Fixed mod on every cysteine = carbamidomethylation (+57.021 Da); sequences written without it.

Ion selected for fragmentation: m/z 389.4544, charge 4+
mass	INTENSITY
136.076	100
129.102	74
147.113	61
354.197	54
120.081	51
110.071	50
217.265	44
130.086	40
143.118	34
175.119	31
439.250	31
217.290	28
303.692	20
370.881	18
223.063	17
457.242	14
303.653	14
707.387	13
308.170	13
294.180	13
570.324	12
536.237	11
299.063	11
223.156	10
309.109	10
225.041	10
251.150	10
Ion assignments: 136.076 [immonium Y]; 129.102 [y1-H2O]; 147.113 [y1]; 354.197 [y5 2+]; 120.081 [immonium F]; 110.071 [immonium H]; 130.086 [y1-NH3]; 439.250 [y7 2+]; 457.242 [y3]; 707.387 [y5]; 308.170 [int(GIH)]; 294.180 [y2]; 570.324 [y4]; 223.156 [int(IH-CO)]; 251.150 [int(IH)]
ID: DKDGYVGIHIYFK
P(correct): 0.99
Chemical formula: C74H107N17O20
Theoretical neutral mass: 1553.7878 Da
Precursor error: +0.4 ppm
Intensity explained: 69%
Bond coverage: 6 of 12
From protein: GTP pyrophosphokinase (IGS65_002275, A0AAX1K3H9)
Residues: 139-151
Species: Streptococcus mutans
Residues whose order the peaks leave open: D1-V6, G7-I8

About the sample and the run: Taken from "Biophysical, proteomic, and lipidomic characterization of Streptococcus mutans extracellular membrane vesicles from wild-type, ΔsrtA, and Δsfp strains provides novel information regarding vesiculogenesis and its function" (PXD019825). Sample from Streptococcus mutans serotype C. The sample: material: cytoplasmic membrane; medium: Terleckyj defined medium; genotype: wild type. Peptides were produced with trypsin as the protease. The experiment used Q Exactive HF as its mass spectrometer.